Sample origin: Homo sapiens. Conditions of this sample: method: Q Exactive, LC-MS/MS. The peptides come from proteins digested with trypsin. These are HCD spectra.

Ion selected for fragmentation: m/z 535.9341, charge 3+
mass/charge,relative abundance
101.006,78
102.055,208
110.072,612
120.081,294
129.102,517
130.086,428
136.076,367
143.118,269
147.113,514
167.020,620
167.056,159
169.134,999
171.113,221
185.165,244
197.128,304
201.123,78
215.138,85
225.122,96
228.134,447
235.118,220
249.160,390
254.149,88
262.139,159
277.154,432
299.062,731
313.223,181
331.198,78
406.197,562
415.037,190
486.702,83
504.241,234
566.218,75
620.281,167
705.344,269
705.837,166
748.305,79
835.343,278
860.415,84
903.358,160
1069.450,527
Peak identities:
y1: 147.113
y2: 262.139
y4: 504.241
y6: 748.305
y7: 835.343
y8^2: 486.702
y9: 1069.450
y11^2: 620.281
b2: 197.128
b3: 254.149
y1-H2O: 129.102
y1-NH3: 130.086
a2: 169.134
internal GI-CO: 143.118
internal GI: 171.113
internal GIG: 228.134
internal PH: 235.118
internal PHSEN(+0.98): 566.218
imm. E: 102.055
imm. H: 110.072
Leading candidate: PVGIGLPHSEN(+0.98)NQDK
Conf.: very likely, 90%
Elemental formula: C68H108N20O25; Precursor mass error: +0.6 ppm; From protein: YLP motif-containing protein 1 (YLPM1, P49750); Residues: 984-998; Measured neutral mass: 1604.780 Da